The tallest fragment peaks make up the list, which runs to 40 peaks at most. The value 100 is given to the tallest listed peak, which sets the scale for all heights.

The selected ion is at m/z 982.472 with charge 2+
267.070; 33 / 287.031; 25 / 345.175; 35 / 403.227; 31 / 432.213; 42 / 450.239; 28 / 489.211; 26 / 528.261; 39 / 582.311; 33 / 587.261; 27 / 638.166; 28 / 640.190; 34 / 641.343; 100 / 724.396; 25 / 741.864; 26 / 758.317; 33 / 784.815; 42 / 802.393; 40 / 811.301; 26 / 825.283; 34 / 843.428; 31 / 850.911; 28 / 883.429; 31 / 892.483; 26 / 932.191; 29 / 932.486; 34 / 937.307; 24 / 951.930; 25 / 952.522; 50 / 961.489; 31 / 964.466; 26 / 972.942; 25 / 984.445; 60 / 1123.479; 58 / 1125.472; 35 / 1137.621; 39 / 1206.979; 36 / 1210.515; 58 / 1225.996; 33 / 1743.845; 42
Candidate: ALVEDIISLEEVDEDM[Oxidation]K
P(correct): 90%
Also possible: none found
Mods: oxidation on M16; Chemical formula: C83H138N18O34S; Monoisotopic mass: 1962.9344 Da; Bond coverage: 4 of 16; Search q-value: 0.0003; Protein: Ribosome-recycling factor, mitochondrial (Mrrf, Q9D6S7); Position in protein: 77-93; Organism: Mus musculus; Measured neutral mass: 1962.929 Da; Residues the ladder does not order: A1-D5, L9-K17
Fragment annotation: y9 1123.479 | y10 +S 1210.515 | b5 528.261 | b6 +I 641.343 | y3-64 345.175

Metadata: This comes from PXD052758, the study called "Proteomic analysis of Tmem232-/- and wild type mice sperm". This sample is of Mus musculus origin. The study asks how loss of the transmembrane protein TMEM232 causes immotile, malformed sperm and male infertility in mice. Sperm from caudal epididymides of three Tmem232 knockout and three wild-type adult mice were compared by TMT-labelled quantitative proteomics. The proteins were cleaved with trypsin. These spectra were measured on timsTOF Pro. Processing: isotope clusters collapsed and converted to charge 1; other peaks left as measured.